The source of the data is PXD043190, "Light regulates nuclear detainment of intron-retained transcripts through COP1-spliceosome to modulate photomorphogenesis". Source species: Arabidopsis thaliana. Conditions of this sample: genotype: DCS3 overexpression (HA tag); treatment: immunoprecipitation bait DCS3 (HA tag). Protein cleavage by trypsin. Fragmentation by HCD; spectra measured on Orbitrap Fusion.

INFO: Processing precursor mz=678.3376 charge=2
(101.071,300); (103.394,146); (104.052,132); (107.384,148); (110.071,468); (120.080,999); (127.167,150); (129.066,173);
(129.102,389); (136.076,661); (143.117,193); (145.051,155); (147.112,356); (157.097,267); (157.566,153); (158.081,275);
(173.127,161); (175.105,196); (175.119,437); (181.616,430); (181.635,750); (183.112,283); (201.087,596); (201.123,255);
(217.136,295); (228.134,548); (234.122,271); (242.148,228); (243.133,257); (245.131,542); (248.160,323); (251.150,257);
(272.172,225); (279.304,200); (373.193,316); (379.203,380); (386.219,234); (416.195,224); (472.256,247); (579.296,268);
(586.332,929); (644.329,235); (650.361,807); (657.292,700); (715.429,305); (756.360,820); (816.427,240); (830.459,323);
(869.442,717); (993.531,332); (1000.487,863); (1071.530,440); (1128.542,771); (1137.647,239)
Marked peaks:
| m/z | ion |
|---|---|
| 147.112 | y1 |
| 248.160 | y2 |
| 379.203 | y3 |
| 657.292 | y5 |
| 756.360 | y6 |
| 869.442 | y7 |
| 1000.487 | y8 |
| 1071.530 | y9 |
| 1128.542 | y10 |
| 129.066 | b2 |
| 228.134 | b3 |
| 129.102 | y1-H2O |
| 101.071 | a2 |
| 373.193 | internal GAML |
| 104.052 | imm. M |
| 136.076 | imm. Y |
Shortlist:
#1 GAVGAMLVYDMTK (99%)
Mods: none | Chemical formula: C59H98N14O18S2 | Calculated monoisotopic mass: 1354.6625 Da | Mass error: -1.4 ppm | Bonds covered: 10 of 12 | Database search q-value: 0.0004 | Precursor neutral mass: 1354.661 Da